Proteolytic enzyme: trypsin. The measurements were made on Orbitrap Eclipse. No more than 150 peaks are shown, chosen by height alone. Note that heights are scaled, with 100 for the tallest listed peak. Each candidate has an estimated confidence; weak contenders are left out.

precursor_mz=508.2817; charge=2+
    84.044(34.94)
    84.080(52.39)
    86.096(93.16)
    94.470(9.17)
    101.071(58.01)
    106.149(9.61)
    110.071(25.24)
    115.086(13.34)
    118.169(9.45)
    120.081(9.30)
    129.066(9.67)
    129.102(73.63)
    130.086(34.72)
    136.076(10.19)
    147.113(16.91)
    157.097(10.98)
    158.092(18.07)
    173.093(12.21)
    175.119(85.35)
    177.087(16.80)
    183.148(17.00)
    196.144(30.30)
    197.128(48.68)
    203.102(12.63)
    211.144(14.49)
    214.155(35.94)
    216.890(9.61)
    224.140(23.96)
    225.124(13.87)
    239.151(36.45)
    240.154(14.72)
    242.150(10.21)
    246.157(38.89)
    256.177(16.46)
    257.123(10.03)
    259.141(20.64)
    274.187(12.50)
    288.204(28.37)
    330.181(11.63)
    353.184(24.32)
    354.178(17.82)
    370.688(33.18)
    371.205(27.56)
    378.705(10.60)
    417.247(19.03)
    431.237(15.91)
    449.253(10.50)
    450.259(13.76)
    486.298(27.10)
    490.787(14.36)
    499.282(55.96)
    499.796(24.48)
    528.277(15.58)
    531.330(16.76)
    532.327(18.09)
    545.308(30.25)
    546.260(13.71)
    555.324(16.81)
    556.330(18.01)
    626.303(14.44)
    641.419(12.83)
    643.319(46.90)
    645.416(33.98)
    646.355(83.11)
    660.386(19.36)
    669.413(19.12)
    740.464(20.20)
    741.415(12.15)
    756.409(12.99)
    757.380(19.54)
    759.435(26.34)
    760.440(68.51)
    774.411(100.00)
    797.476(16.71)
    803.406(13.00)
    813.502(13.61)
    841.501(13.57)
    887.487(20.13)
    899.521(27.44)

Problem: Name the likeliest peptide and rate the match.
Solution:
1. QLQTQELR, near certain

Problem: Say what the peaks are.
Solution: 774.411 y6, 86.096 imm(L/I), 175.119 y1, 646.355 y5, 101.071 a1, 499.282 precursor-H2O 2+, 214.155 a2, 84.044 imm(E-H2O), 545.308 y4, 288.204 y2, 353.184 b3-NH3, 224.140 b2-H2O, 887.487 y7, 757.380 y6-NH3, 417.247 y3, 158.092 y1-NH3, 528.277 y4-NH3, 225.124 b2-NH3, 756.409 y6-H2O, 378.705 y6-H2O 2+, 242.150 b2

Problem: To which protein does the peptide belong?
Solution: AARP2CN (NUC121) domain-containing protein (TGME49_313830, A0A125YYP7), residues 498 to 505.